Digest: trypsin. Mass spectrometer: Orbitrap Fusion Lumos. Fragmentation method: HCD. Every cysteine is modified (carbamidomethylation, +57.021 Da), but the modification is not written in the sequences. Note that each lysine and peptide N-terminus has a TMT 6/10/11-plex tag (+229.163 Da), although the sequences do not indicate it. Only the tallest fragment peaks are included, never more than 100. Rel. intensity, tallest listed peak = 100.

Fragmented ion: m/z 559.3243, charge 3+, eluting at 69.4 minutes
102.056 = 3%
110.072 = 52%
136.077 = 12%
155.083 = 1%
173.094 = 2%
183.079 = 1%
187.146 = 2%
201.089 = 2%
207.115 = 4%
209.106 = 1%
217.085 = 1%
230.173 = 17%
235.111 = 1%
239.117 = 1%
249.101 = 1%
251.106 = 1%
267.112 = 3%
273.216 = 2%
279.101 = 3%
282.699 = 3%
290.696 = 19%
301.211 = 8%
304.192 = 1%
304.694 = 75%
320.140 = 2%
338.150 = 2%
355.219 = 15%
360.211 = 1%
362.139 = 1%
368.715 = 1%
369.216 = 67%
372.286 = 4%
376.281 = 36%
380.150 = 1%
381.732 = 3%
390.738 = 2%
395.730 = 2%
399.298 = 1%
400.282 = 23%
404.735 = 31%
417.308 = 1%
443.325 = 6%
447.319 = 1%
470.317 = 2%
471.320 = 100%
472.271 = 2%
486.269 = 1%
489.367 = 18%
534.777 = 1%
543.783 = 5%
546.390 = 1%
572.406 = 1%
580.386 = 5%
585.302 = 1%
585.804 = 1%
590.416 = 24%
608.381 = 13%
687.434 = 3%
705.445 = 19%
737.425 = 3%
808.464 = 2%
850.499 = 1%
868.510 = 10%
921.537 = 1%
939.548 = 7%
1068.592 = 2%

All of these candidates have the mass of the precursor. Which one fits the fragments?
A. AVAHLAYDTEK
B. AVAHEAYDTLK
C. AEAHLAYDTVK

Answer: B (AVAHEAYDTLK).

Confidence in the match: near certain
Fragment ions:
102.056 → immonium E
110.072 → immonium H
136.077 → immonium Y
173.094 → internal-EA-28
183.079 → internal-EA-18
201.089 → internal-EA
207.115 → internal-AY-28
209.106 → internal-AH
217.085 → internal-DT
230.173 → whole tag
235.111 → internal-AY
239.117 → internal-HE-28
249.101 → internal-HE-18
251.106 → internal-YD-28
267.112 → internal-HE
273.216 → a1
279.101 → internal-YD
301.211 → b1
304.694 → b4(2+)
320.140 → internal-AHE-18
338.150 → internal-AHE
360.211 → b5-18(2+)
362.139 → internal-YDT-18
369.216 → b5(2+)
372.286 → a2
376.281 → y1
380.150 → internal-YDT
395.730 → b6-18(2+)
400.282 → b2
404.735 → b6(2+)
443.325 → a3
471.320 → b3
486.269 → b7(2+)
489.367 → y2
534.777 → b8-18(2+)
543.783 → b8(2+)
572.406 → y3-18
580.386 → a4
585.302 → b9-18(2+)
585.804 → b9-18(2+) M+1
590.416 → y3
608.381 → b4
687.434 → y4-18
705.445 → y4
737.425 → b5
808.464 → b6
850.499 → y5-18
868.510 → y5
921.537 → y6-18
939.548 → y6
1068.592 → y7